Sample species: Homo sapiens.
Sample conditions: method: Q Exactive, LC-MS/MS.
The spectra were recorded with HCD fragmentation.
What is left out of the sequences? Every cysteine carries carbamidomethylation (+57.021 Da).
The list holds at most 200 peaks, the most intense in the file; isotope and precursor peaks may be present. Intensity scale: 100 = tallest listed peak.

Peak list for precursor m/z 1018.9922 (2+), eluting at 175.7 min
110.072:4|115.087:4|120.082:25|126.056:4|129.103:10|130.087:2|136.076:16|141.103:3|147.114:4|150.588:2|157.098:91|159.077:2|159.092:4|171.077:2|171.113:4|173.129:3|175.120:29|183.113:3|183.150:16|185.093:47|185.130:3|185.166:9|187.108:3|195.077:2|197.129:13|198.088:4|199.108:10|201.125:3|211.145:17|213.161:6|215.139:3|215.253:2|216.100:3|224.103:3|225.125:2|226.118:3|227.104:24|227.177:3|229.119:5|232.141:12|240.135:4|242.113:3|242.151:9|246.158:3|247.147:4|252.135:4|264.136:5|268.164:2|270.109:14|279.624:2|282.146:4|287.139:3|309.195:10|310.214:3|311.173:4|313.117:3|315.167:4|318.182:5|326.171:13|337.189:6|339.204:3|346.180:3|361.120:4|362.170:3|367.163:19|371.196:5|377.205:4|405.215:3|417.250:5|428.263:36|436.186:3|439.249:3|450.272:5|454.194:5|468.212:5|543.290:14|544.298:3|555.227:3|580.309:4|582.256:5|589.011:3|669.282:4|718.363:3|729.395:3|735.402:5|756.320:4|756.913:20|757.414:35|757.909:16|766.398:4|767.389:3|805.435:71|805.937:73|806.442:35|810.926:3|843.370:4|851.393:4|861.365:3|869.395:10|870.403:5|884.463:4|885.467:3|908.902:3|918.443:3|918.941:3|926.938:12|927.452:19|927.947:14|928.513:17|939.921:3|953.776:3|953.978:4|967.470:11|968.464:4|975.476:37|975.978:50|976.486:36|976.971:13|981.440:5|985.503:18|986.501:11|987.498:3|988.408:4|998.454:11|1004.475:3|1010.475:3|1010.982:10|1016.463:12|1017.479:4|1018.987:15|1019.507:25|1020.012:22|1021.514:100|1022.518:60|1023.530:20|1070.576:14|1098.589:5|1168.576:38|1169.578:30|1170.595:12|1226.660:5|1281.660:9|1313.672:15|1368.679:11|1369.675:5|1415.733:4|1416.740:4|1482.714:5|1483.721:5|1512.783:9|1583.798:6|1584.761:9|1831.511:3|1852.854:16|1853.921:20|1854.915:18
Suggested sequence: SPPGDTNSLFPGTWYLER (near certain)
PTMs: none
Molecular formula: C93H133N23O29
Monoisotopic mass: 2035.9640 Da
Mass error: +2.9 ppm
Backbone bonds with an ion: 13 of 17
Protein match: Hydroxymethylglutaryl-CoA synthase, mitochondrial (HMGCS2, P54868)
Protein's organism: Homo sapiens
Precursor neutral mass: 2035.970 Da
Residues the ladder does not order: G4-D5, P11-T13, L16-E17
Matched peaks: 120.082 = imm F, 136.076 = imm Y, 157.098 = a2+, 159.077 = internal GT, 159.092 = imm W, 173.129 = internal SL-CO, 175.120 = y1+, 183.113 = internal SL-H2O, 185.093 = b2+, 198.088 = internal TN-H2O, 201.125 = internal SL, 216.100 = internal TN, 252.135 = internal PPG, 264.136 = b3-H2O+, 270.109 = internal PGD, 282.146 = b3+, 287.139 = y2-NH3+, 315.167 = internal NSL, 367.163 = internal PPGD, 417.250 = y3+, 436.186 = b5-H2O+, 454.194 = b5+, 468.212 = internal PPGDT, 580.309 = y4+, 582.256 = internal PPGDTN, 669.282 = b7+, 756.320 = b8+, 766.398 = y5+, 851.393 = b9-H2O+, 869.395 = b9+, 870.403 = b9+ M+1, 918.443 = y16-NH3++, 918.941 = y16-NH3++ M+1, 926.938 = y16++, 975.476 = y17++, 975.978 = y17++ M+1, 976.486 = y17++ M+2, 998.454 = b10-H2O+, 1004.475 = y8-NH3+, 1010.475 = precursor-NH3++, 1016.463 = b10+, 1018.987 = precursor++, 1021.514 = y8+, 1022.518 = y8+ M+1, 1023.530 = y8+ M+2, 1168.576 = y9+, 1169.578 = y9+ M+1, 1281.660 = y10+, 1368.679 = y11+, 1369.675 = y11+ M+1, 1482.714 = y12+, 1483.721 = y12+ M+1, 1583.798 = y13+, 1852.854 = y16+